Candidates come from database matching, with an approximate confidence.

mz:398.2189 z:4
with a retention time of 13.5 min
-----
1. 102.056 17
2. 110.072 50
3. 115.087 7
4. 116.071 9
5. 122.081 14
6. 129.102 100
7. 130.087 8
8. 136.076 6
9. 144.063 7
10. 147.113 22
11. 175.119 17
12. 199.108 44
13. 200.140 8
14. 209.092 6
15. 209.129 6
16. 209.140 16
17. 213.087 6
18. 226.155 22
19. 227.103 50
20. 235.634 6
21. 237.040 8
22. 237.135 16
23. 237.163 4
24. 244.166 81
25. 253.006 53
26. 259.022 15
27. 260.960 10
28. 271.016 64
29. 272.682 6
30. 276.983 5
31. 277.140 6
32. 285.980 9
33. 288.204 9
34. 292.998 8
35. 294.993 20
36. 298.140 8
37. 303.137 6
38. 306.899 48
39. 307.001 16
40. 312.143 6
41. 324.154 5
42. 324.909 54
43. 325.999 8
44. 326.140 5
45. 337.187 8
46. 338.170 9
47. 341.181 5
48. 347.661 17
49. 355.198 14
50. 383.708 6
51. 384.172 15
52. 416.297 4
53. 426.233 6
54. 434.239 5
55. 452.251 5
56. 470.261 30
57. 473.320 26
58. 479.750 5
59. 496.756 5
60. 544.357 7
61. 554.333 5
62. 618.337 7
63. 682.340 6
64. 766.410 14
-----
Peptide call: KPEPEAKKPDPEPK (high, 99%)
Modified residues: none | Formula: C71H116N18O23 | Precursor mass error: +0.3 ppm | Share of listed intensity explained: 35% | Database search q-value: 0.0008 | Species: Macrostomum lignano | Residues the ladder does not order: K1-P2, E5-K8, P9-D10, P11-E12
Annotation: 129.102 y1-18, 244.166 y2, 470.261 y4, 226.155 b2, 147.113 y1, 102.056 immonium E, 355.198 b3, 338.170 b3-17, 130.087 y1-17, 337.187 b3-18, 298.140 internal PEA, 618.337 y11^2, 235.634 y4^2, 426.233 internal PEAK, 209.129 b2-17, 682.340 y6, 452.251 b4, 341.181 internal KPD, 554.333 internal PEAKK, 324.154 internal PEP, 434.239 b4-18

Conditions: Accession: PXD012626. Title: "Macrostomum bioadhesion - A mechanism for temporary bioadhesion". Source organism: Macrostomum lignano. The sample: strain: DV1. Proteins were proteolysed with trypsin. Fragmentation: HCD; instrument: Q Exactive.